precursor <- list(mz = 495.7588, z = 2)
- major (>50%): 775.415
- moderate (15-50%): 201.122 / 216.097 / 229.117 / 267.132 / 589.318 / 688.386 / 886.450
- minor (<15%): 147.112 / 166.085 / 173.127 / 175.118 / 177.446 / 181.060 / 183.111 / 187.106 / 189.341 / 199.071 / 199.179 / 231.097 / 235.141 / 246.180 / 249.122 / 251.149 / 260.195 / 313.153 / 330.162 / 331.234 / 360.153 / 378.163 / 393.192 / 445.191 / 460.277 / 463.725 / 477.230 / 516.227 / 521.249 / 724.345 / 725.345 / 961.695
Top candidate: SQSVEEALK
ID confidence: 99%
Monoisotopic mass: 989.5029 Da
Precursor error: +0.1 ppm
Matched intensity: 64%
Bond coverage: 7 of 8
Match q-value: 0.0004
Protein's organism: Homo sapiens
Neutral mass: 989.503 Da
Cleavage: one end was not made by the enzyme
Annotated peaks:
- 775.415: y7
- 216.097: b2
- 201.122: internal VE-CO
- 229.117: internal VE
- 688.386: y6
- 886.450: y8-NH3
- 589.318: y5
- 147.112: y1
- 260.195: y2
- 331.234: y3
- 460.277: y4
- 199.071: b2-NH3
- 187.106: internal SV
- 445.191: internal SVEE

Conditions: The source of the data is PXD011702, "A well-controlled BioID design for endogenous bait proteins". The origin of the sample is Homo sapiens. The sample: strain: HCT116; material: cells; treatment: doxorubicin and biotin; dose: doxorubicin 1 µM; biotin 50 µM; time: 24 h; medium: McCoy's 5A with dialyzed FBS; extract: streptavidin enrichment of biotinylated proteins. Digestion of the proteins employed trypsin. For these measurements the instrument was Q Exactive. Where isotope peaks gave a fragment's charge, it was converted to its singly charged m/z.